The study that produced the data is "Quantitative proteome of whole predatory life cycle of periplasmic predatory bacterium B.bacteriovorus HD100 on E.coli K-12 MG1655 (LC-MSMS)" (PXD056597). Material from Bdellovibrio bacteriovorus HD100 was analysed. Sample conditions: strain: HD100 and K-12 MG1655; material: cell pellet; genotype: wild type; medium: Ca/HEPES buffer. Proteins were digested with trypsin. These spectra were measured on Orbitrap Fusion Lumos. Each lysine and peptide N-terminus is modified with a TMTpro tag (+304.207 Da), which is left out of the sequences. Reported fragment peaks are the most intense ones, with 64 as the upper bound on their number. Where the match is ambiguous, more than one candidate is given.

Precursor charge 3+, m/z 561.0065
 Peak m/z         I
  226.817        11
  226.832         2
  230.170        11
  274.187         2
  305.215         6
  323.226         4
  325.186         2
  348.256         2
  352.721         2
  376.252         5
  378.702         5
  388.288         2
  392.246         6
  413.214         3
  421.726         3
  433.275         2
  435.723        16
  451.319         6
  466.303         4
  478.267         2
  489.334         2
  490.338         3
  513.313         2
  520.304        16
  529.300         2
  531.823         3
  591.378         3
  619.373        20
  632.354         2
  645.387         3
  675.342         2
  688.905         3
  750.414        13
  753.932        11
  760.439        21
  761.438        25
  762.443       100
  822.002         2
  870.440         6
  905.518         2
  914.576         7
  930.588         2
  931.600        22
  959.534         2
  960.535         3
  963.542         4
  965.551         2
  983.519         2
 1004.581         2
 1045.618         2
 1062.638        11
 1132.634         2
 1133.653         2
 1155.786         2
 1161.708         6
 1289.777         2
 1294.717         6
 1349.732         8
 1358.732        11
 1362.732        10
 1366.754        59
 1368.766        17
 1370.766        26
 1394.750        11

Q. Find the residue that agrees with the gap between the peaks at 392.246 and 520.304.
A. The gap is 128.058, which matches glutamine (Q), residue mass 128.059.

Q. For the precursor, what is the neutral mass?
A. First m/z − 1.00728, then × 3: 1679.998 Da.

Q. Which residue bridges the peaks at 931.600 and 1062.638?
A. Peak-to-peak difference 131.038; matches methionine (M), residue mass 131.040.

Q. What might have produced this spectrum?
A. SQVMPINKR
Match confidence: firm, 99%
Other possibilities: nothing close

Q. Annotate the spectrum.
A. 931.600 (y5), 619.373 (b3), 520.304 (b2), 750.414 (b4), 1062.638 (y6), 914.576 (y5-NH3), 1161.708 (y7), 305.215 (intact tag), 392.246 (b1), 466.303 (y5(2+)), 591.378 (a3), 531.823 (y6(2+)), 645.387 (y8(2+)), 352.721 (y3-NH3(2+)), 1289.777 (y8), 1045.618 (y6-NH3), 325.186 (int PIN)

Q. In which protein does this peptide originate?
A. Dual-specificity RNA methyltransferase RlmN (rlmN, Q6MPV7), residues 248 to 256.

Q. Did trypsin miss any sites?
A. Yes, 1: after K8.

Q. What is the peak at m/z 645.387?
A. m/z 645.387 = y8(2+); the last 8 residues (QVMPINKR), charge 2+.

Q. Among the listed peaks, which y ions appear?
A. y5, y6, y7 and y8.